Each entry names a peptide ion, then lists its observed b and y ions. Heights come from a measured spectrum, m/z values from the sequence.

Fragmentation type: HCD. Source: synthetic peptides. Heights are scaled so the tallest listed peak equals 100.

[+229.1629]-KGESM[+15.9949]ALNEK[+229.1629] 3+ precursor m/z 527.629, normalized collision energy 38
(310.18,1) y3(2+), (316.18,2) b4(2+), (358.27,3) b1, (376.28,51) y1
(389.70,6) b5(2+), (415.29,3) b2, (425.22,20) b6(2+), (481.76,5) b7(2+)
(505.32,44) y2, (538.78,3) b8(2+), (544.33,12) b3, (619.36,100) y3
(631.36,8) b4, (732.45,17) y4, (778.40,4) b5, (803.48,7) y5
(849.43,6) b6, (962.52,1) b7

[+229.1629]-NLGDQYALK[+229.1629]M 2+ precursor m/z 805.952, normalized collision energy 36
(344.21,90) b1, (457.30,37) b2, (507.32,51) y2, (514.32,15) b3
(620.40,31) y3, (629.35,100) b4, (691.44,27) y4, (731.43,30) b9(2+)
(757.40,33) b5, (854.50,15) y5, (920.47,22) b6, (982.56,25) y6
(991.50,26) b7, (1097.59,5) y7, (1104.59,15) b8, (1154.61,13) y8
(1267.69,5) y9

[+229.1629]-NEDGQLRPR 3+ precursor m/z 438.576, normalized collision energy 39
(175.12,49) y1, (214.64,3) y3(2+), (271.18,4) y4(2+), (272.17,43) y2
(335.21,4) y5(2+), (344.21,22) b1, (363.72,100) y6(2+), (421.24,13) y7(2+)
(473.26,31) b2, (485.76,4) y8(2+), (521.78,8) b7(2+), (570.30,8) b8(2+)
(588.28,44) b3, (645.30,22) b4, (773.36,8) b5

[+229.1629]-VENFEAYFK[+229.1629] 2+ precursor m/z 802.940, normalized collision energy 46
(329.24,87) b1, (376.28,57) y1, (458.28,100) b2, (523.34,41) y2
(572.32,92) b3, (686.41,20) y3, (719.39,46) b4, (757.44,15) y4
(848.44,77) b5, (886.49,4) y5, (919.47,21) b6, (1082.54,5) b7

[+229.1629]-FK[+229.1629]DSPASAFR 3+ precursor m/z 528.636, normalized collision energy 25
(175.12,14) y1, (324.68,2) y6(2+), (367.75,3) b2(2+), (377.24,1) b1
(425.27,100) b3(2+), (468.78,16) b4(2+), (552.83,5) b6(2+), (596.34,8) b7(2+)
(604.34,4) y9(2+), (631.86,25) b8(2+), (648.35,8) y6, (705.40,27) b9(2+)
(735.38,47) y7, (850.41,2) y8